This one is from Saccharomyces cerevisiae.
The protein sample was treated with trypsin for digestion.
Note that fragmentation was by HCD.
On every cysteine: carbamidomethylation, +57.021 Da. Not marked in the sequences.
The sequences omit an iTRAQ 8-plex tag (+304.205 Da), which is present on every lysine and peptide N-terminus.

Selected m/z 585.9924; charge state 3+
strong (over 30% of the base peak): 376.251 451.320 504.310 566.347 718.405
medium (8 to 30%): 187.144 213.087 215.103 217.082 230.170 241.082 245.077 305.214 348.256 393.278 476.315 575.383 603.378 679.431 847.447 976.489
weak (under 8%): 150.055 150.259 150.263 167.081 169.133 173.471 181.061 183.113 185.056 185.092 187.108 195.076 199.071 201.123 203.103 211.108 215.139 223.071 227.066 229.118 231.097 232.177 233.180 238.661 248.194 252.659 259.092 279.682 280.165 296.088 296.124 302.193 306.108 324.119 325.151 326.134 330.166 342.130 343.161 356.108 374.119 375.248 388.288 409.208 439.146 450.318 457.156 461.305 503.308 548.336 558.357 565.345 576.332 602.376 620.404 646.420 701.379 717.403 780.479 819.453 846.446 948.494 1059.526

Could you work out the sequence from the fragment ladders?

A neutral mass of 1754.955 Da follows from the precursor at m/z 585.9924 with charge 3+.

The y series is read from the C-terminus and starts from water plus a proton (19.018):
y1 451.320: +432.302 = K(+304.21)
y2 566.347: +115.027 = D
y3 679.431: +113.084 = L/I
y4 780.479: +101.048 = T
From the last y ion to the intact peptide (MH+): 975.48 = residues not identified by this step

From the N-terminus, the b series, with one proton (1.007) as its origin:
b1 376.251: +375.244 = A with the terminal +304.21
b2 504.310: +128.059 = Q
b3 603.378: +99.068 = V
b4 718.405: +115.027 = D
b5 847.447: +129.042 = E
b6 976.489: +129.042 = E

AQVDEETLDK, calculated mass 1754.951 Da, is the peptide that was matched. These steps cannot tell L from I.

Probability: 99%
Ion assignments: 504.310 b2, 566.347 y2, 718.405 b4, 376.251 b1, 451.320 y1, 603.378 b3, 847.447 b5, 305.214 intact tag, 187.144 internal TL-CO, 245.077 internal DE, 679.431 y3, 575.383 a3, 241.082 internal EE-H2O, 476.315 a2, 348.256 a1, 213.087 internal ET-H2O, 215.103 internal VD, 976.489 b6, 217.082 internal DE-CO, 819.453 a5, 1059.526 b7-H2O, 780.479 y4, 259.092 internal EE, 231.097 internal ET, 948.494 a6, 548.336 y2-H2O, 701.379 b4-NH3, 215.139 internal TL, 356.108 internal DEE-H2O, 227.066 internal DE-H2O, 374.119 internal DEE, 187.108 internal VD-CO, 229.118 internal LD, 343.161 internal QVD, 201.123 internal LD-CO, 330.166 internal TLD, 203.103 internal ET-CO